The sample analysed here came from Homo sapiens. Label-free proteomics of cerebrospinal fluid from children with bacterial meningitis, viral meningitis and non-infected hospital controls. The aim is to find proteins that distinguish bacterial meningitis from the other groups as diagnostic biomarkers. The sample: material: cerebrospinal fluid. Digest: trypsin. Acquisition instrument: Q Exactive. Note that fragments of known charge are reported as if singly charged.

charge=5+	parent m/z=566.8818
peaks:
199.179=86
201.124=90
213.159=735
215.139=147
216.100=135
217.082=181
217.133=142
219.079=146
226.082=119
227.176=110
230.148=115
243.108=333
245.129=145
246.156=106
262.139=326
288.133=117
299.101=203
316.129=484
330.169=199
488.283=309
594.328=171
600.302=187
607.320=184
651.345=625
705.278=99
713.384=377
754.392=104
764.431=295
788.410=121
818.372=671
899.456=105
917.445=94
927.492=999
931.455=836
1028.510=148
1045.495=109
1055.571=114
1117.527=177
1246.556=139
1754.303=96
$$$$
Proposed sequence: SMGGKEDLIWELLNQAQEH[Carbamidomethyl]FGKDK
Match probability: 0.20
Other contenders: SMGGKEDLIWELLNQAQEHFGK[Carbamidomethyl]DK - 0.20
What each peak is, taking the likeliest candidate: 262.139 [y2], 594.328 [y5], 788.410 [y6], 917.445 [y7], 1045.495 [y8], 219.079 [b2], 705.278 [b7], 818.372 [b8], 931.455 [b9], 1117.527 [b10], 1246.556 [b11]